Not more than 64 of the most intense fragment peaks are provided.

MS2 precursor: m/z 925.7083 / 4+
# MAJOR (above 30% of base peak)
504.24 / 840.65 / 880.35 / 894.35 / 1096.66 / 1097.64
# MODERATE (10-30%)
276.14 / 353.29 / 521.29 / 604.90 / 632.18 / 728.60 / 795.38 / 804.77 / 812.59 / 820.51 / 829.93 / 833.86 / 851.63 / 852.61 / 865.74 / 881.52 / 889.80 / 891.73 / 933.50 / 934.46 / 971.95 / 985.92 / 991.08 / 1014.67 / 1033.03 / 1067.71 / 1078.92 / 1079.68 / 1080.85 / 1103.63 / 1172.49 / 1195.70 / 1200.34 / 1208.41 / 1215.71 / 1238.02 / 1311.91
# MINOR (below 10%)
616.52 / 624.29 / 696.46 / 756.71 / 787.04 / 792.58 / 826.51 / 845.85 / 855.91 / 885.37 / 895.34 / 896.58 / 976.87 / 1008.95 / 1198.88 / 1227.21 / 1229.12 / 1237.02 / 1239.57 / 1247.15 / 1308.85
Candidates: no confident match
Neutral mass: 3698.804 Da

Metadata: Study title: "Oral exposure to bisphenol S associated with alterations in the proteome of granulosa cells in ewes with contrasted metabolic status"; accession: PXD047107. Organism: Ovis aries. The sample: strain: Ile-de-France; material: granulosa cells from preovulatory follicles; fraction: gel band 3. The proteins underwent trypsin digestion. Data were collected on LTQ Orbitrap Velos. The fragment scans are low resolution (about ±0.5 m/z).